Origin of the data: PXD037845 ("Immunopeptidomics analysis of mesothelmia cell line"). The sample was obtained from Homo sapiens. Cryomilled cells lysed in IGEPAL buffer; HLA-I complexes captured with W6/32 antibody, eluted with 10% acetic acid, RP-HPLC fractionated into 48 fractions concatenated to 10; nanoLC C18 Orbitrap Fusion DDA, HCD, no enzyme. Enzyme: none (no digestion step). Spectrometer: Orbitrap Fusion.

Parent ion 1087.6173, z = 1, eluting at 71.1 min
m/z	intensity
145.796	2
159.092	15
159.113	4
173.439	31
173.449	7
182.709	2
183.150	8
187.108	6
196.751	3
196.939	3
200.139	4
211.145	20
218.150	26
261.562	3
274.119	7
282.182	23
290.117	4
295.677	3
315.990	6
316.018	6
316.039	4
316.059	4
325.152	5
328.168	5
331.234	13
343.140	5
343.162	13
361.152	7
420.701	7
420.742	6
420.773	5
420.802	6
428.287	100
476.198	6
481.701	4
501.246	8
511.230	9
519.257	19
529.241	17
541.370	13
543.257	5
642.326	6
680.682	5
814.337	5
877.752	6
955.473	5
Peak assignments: 159.092: immonium W; 159.113: a2; 183.150: int(LP-CO); 187.108: b2; 200.139: y2-H2O; 211.145: int(LP); 218.150: y2; 274.119: int(SW); 282.182: int(PLA); 331.234: y3; 343.140: int(SSW-H2O); 361.152: int(SSW); 428.287: y4; 529.241: b5-H2O; 541.370: y5; 642.326: b6-H2O
Candidate: SVSSWLPLAK 99%
Calculated mass: 1086.6073 Da
Precursor error: +2.5 ppm
Intensity explained: 58%
Bond coverage: 5 of 9
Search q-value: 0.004
Order taken from the database: S1-V2, S3-W5, A9-K10